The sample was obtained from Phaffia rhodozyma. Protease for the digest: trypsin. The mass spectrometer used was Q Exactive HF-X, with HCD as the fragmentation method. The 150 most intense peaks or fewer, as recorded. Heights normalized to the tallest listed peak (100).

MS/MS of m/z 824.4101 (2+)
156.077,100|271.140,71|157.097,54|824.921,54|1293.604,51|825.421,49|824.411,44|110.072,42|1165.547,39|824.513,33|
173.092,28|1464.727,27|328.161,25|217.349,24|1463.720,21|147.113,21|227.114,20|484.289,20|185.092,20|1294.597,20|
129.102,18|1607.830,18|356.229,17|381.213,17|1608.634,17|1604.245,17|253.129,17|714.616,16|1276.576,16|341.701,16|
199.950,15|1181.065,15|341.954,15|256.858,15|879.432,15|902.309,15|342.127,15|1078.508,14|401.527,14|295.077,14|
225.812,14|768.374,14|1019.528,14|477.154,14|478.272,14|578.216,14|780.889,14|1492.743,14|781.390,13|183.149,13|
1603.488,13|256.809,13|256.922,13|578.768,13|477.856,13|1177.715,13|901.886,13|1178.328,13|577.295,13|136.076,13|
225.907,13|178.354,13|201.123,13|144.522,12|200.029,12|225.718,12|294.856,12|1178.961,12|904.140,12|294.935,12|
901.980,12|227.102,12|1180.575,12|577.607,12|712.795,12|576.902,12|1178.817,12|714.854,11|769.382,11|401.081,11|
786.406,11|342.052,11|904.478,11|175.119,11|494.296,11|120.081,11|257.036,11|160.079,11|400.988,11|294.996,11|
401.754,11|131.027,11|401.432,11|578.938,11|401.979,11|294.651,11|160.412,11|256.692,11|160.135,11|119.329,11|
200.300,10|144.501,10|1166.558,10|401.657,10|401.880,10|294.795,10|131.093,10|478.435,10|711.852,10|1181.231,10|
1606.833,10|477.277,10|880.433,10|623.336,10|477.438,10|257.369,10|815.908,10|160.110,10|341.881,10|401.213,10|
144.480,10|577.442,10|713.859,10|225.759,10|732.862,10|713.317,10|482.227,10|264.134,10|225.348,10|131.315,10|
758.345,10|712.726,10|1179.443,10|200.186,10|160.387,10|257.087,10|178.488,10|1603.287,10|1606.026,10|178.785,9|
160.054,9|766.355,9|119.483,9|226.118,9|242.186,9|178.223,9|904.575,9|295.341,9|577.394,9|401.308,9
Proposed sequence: SPPEAFHLSSGPITAH
P(correct): 70%
Precursor neutral mass: 1646.806 Da
Fragment matches:
156.077	y1
157.097	a2
824.411	precursor++
110.072	immonium H
1464.727	y14 isotope
328.161	y3
1463.720	y14
227.114	y2
185.092	b2
879.432	b8
1019.528	y10
780.889	y15++
1492.743	b15
781.390	y15++ isotope
120.081	immonium F
880.433	b8 isotope
482.227	b5
264.134	b3-H2O
766.355	b7